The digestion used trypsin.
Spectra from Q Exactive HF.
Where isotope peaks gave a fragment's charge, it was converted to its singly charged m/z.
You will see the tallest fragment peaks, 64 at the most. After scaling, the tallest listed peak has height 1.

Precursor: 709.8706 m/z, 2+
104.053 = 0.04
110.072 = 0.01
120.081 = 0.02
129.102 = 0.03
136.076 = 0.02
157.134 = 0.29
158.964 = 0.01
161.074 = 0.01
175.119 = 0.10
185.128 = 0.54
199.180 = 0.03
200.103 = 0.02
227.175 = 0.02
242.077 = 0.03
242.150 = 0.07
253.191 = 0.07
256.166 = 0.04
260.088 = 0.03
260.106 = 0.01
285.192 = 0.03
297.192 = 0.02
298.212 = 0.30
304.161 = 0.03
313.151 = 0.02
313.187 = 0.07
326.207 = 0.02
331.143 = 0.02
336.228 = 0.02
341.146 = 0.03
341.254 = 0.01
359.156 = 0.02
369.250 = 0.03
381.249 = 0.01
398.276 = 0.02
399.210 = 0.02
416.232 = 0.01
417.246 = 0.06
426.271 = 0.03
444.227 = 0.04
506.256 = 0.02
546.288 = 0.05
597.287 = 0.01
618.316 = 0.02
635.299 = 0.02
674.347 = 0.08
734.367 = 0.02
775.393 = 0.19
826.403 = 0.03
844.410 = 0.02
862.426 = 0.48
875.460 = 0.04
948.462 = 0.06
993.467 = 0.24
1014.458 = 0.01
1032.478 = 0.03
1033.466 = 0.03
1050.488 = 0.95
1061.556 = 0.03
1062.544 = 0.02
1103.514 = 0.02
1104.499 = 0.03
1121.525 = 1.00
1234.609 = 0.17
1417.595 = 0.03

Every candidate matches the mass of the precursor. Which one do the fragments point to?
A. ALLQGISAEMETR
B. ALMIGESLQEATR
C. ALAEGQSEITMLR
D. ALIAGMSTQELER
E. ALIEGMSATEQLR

D; ALIAGMSTQELER.

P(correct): 99%
Interpreted peaks: 104.053 = immonium M, 157.134 = a2+, 175.119 = y1+, 185.128 = b2+, 199.180 = internal LI-CO, 227.175 = internal LI, 242.150 = internal IAG, 260.106 = internal AGM, 298.212 = b3+, 304.161 = y2+, 341.146 = internal TQE-H2O, 341.254 = a4+, 359.156 = internal TQE, 369.250 = b4+, 398.276 = a5+, 417.246 = y3+, 426.271 = b5+, 546.288 = y4+, 674.347 = y5+, 775.393 = y6+, 844.410 = y7-H2O+, 862.426 = y7+, 993.467 = y8+, 1032.478 = y9-H2O+, 1033.466 = y9-NH3+, 1050.488 = y9+, 1103.514 = y10-H2O+, 1104.499 = y10-NH3+, 1121.525 = y10+, 1234.609 = y11+